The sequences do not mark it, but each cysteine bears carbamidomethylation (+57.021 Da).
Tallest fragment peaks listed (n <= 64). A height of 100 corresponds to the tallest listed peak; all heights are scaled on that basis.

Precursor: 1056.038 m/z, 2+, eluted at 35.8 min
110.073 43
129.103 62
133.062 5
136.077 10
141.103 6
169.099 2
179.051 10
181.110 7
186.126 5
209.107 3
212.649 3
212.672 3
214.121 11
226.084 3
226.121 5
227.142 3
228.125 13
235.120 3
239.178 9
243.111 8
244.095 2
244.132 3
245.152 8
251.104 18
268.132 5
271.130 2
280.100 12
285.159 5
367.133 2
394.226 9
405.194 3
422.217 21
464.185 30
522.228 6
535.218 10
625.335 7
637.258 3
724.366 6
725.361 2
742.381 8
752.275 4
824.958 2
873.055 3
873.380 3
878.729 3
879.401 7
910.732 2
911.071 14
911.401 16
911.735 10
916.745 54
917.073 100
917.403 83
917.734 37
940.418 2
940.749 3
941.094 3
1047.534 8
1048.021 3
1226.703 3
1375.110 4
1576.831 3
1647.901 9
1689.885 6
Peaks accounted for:
* 179.051 = y1
* 280.100 = y2
* 367.133 = y3
* 464.185 = y4
* 214.121 = b2
* 285.159 = b3
* 422.217 = b4
* 1647.901 = b16
* 268.132 = b3-NH3
* 405.194 = b4-NH3
* 186.126 = a2
* 394.226 = a4
* 1047.534 = precursor-NH3++
* 110.073 = imm H
Best hit: NVAHPATNTKVDKTVAPSTC, probability 0.85 or other, probability 0.15
Modifications: only the fixed ones
Matched intensity: 23%
Cleavages seen: 7 of 19
Precursor neutral mass: 2110.061 Da
Cleavage: one end was not made by the enzyme

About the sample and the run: Sample species: Oryctolagus sp. 'Rabbit_OD'. Antibody denatured in SDC/TCEP, alkylated with chloroacetamide, digested with various proteases (trypsin, chymotrypsin, LysC, GluC, AspN, others); antibody-peptide complexes cross-linked with DSS, DSSO or TBDSPP; nanoLC-MS/MS on Orbitrap instruments, some with FAIMS. Recorded for this sample: material: purified SUMO-remnant antibody; treatment: cross-linked with NQTGG peptide (DSS). The proteins had been digested by chymotrypsin.